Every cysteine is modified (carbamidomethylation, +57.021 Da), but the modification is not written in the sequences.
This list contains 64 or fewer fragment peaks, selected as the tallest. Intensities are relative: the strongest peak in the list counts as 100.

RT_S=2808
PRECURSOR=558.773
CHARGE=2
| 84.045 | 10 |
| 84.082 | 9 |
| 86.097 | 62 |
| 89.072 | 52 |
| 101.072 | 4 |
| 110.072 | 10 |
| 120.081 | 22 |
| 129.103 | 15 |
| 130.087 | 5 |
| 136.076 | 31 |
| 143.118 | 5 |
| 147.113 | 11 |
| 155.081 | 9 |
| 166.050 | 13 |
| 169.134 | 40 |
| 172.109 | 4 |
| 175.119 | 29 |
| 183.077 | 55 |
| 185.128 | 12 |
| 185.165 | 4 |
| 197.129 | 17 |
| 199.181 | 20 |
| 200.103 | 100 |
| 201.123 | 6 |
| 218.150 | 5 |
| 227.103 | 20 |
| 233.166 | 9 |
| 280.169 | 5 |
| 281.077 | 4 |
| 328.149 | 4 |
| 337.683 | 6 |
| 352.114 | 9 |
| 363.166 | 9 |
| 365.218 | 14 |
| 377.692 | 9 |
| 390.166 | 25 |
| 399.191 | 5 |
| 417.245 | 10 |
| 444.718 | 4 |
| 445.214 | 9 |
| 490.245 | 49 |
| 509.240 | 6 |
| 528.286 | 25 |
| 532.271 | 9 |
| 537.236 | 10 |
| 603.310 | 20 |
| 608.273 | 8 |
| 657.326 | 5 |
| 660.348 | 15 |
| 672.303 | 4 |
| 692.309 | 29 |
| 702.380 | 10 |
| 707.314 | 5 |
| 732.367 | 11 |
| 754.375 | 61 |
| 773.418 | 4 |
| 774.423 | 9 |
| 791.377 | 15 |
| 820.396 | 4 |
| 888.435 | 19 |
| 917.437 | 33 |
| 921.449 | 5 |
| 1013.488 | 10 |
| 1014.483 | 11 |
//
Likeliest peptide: AQYPEYFAK
Est. probability: 0.99
Modified residues: none | Elemental formula: C54H73N11O15 | Matched intensity: 44% | Protein's organism: Drosophila melanogaster
Explained peaks: b2 (200.103), y6 (754.375), b2-NH3 (183.077), y7 (917.437), Y immonium (136.076), internal-YPE (390.166), y4 (528.286), F immonium (120.081), y1-H2O (129.103), y3 (365.218), y1 (147.113), internal-PEYF (537.236), E-H2O immonium (84.045), b3 (363.166), K-NH3 immonium (84.082), y6^2 (377.692), internal-PEYFA (608.273), y2-NH3 (201.123), y5 (657.326), y2 (218.150), y1-NH3 (130.087), a2 (172.109), Q immonium (101.072)

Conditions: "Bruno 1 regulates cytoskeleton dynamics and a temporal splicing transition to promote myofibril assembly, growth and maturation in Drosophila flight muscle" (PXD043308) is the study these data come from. Sample origin: Drosophila melanogaster. Sample conditions: material: flight muscle. Digestion was done with trypsin. MS instrument: Q Exactive HF | fragmentation: HCD.